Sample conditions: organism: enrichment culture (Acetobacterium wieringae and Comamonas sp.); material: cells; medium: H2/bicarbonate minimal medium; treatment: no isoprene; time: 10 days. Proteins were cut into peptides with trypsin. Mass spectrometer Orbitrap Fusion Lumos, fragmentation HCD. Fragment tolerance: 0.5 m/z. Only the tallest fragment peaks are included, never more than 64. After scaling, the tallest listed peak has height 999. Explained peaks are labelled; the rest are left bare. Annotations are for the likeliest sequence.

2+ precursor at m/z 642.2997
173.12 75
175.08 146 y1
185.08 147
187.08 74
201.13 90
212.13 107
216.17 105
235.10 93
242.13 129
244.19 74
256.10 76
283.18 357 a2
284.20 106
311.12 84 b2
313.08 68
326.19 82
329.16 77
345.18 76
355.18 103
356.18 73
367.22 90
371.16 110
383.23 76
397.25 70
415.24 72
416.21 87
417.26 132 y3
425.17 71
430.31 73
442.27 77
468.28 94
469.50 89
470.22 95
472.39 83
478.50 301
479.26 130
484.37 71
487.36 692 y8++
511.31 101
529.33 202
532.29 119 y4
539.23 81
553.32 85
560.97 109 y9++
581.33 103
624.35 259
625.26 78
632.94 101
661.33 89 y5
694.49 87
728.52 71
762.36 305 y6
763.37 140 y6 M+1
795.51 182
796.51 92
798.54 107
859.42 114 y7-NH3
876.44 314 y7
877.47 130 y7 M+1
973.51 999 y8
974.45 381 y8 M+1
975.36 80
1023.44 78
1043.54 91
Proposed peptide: YFPNTEDLER
Estimated confidence: 99%
Modified residues: none
Elemental formula: C57H82N14O20
Calculated mass: 1282.5830 Da
Bond coverage: 8 of 9
Precursor neutral mass: 1282.585 Da